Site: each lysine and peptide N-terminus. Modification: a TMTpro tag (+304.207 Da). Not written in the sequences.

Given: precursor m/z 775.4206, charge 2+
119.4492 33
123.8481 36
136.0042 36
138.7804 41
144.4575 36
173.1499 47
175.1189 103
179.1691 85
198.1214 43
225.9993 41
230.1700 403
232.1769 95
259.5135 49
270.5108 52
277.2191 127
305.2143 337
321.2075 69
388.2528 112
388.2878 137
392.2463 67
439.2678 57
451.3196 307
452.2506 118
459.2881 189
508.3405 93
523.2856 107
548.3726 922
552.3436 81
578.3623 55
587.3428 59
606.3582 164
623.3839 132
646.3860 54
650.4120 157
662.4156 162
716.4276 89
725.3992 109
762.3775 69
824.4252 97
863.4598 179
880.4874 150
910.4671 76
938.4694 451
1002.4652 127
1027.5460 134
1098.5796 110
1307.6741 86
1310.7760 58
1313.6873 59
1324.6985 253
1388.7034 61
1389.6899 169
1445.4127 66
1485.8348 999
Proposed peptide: M[Oxidation]AFW[Dioxidation]NPK
Reliability: fairly confident
Mass error: +0.7 ppm
Matched intensity: 45%
Precursor neutral mass: 1548.827 Da
Marked peaks: 548.3726 = y2, 938.4694 = b5-CH4SO, 305.2143 = intact tag, 451.3196 = y1, 459.2881 = b2-CH4SO, 863.4598 = y4-NH3, 606.3582 = b3-CH4SO, 662.4156 = y3, 880.4874 = y4, 1027.5460 = y5, 1002.4652 = b5, 452.2506 = b1, 1098.5796 = y6, 523.2856 = b2, 824.4252 = b4-CH4SO

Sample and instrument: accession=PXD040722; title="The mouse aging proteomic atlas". The sample comes from Mus musculus. Sample conditions: strain: C57BL/6J; genotype: wild type; mixed in run: ages 6, 15, 24 and 30 months. The peptides result from digestion with trypsin. Recorded on Orbitrap Fusion Lumos.